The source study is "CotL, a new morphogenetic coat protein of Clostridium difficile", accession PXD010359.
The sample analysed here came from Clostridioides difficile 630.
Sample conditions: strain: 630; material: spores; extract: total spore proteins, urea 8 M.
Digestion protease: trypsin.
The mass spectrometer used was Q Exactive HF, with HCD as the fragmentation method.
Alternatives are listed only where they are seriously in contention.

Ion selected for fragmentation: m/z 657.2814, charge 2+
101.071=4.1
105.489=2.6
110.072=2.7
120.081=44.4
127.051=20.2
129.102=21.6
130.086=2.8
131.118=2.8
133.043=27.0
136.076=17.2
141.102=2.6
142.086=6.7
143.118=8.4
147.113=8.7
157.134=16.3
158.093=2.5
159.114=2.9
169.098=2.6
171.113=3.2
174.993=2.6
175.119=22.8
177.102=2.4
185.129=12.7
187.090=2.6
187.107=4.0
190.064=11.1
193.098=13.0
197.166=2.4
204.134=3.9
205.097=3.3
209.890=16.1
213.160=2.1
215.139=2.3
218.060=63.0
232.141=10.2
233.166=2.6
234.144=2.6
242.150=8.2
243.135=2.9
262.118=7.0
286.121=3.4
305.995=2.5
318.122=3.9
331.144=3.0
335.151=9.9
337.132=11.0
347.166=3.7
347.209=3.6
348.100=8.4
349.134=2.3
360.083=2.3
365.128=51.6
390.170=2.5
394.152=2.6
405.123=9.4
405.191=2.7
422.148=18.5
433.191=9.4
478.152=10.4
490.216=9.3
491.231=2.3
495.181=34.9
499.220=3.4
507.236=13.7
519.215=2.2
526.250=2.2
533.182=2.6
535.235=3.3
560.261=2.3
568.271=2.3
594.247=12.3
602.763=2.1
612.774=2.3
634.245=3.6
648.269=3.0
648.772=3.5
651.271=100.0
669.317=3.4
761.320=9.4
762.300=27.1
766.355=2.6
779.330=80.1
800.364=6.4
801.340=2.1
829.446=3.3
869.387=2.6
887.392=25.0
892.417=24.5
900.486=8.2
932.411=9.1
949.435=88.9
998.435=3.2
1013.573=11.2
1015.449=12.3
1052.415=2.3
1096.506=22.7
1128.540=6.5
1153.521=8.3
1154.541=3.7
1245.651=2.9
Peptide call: C[+57.0215]GFGLQGVC[+57.0215]C[+57.0215]R (prob. 0.99)
Mods: carbamidomethylation on C1, carbamidomethylation on C9 and carbamidomethylation on C10 | Elemental formula: C52H84N18O16S3 | Error: +0.6 ppm | Backbone bonds with an ion: 10 of 10 | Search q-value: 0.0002 | Neutral mass: 1312.548 Da
What each peak is:
101.071 imm(Q)
120.081 imm(F)
133.043 a1+
143.118 GL-CO internal
158.093 y1-NH3+
171.113 GL internal
175.119 y1+
177.102 GF-CO internal
190.064 a2+
205.097 GF internal
218.060 b2+
242.150 LQ internal
262.118 GFG internal
318.122 y2-NH3+
335.151 y2+
337.132 a3+
365.128 b3+
390.170 y6++
394.152 a4+
422.148 b4+
478.152 y3-NH3+
495.181 y3+
507.236 a5+
535.235 b5+
594.247 y4+
634.245 y5-NH3+
648.269 precursor-H2O++
648.772 precursor-NH3++
651.271 y5+
762.300 y6-NH3+
779.330 y6+
892.417 y7+
932.411 y8-NH3+
949.435 y8+
1096.506 y9+
1153.521 y10+